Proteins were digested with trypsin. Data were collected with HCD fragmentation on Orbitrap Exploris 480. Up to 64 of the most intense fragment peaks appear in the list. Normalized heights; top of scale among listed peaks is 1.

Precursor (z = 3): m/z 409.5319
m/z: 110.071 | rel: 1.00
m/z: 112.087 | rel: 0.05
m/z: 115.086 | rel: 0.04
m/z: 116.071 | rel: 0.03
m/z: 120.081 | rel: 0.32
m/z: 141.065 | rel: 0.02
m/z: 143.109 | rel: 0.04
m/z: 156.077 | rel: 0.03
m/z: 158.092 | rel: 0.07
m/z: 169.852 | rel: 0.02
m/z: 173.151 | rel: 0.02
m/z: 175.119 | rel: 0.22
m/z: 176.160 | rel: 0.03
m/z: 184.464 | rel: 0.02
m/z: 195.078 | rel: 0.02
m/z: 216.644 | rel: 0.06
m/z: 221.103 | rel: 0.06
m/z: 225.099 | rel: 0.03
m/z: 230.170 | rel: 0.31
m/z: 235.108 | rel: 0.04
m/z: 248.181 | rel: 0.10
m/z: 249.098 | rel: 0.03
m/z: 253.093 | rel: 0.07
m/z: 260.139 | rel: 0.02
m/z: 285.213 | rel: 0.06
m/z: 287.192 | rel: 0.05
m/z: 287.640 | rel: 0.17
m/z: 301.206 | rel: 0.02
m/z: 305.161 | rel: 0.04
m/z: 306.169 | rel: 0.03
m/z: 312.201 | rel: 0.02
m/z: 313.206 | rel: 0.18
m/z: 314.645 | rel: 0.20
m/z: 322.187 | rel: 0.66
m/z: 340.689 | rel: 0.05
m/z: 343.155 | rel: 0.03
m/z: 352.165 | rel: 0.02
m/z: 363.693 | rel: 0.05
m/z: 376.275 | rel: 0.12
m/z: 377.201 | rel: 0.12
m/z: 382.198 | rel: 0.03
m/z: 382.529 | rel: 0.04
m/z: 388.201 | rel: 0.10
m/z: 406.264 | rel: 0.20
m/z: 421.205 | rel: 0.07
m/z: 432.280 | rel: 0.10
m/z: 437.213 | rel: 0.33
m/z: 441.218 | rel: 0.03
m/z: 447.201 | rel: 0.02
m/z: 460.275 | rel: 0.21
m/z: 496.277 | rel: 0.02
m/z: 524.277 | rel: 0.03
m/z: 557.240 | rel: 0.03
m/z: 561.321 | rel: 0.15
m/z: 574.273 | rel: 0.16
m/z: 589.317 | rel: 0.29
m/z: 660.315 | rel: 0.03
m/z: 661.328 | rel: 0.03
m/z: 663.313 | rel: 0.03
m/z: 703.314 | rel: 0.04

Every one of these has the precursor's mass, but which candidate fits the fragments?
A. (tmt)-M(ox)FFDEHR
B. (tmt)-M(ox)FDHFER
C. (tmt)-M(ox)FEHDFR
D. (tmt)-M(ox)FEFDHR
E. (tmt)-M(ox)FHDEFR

C: (tmt)-M(ox)FEHDFR. Matches (b and y ions) = 6 for A, 5 for B, 9 for C, 7 for D and 7 for E.

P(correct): 99%
Assigned peaks:
- 175.119: y1
- 322.187: y2
- 437.213: y3
- 574.273: y4
- 287.640: y4++
- 703.314: y5
- 352.165: y5++
- 235.108: y5+++
- 377.201: b1
- 524.277: b2
- 158.092: y1-NH3
- 305.161: y2-NH3
- 343.155: y5-H2O++
- 460.275: b2-CH4SO
- 589.317: b3-CH4SO
- 496.277: a2
- 388.201: parent-CH4SO+++
- 225.099: internal HD-CO
- 253.093: internal HD
- 110.071: H immonium
- 112.087: R-NH3 immonium
- 120.081: F immonium
- 230.170: cleaved tag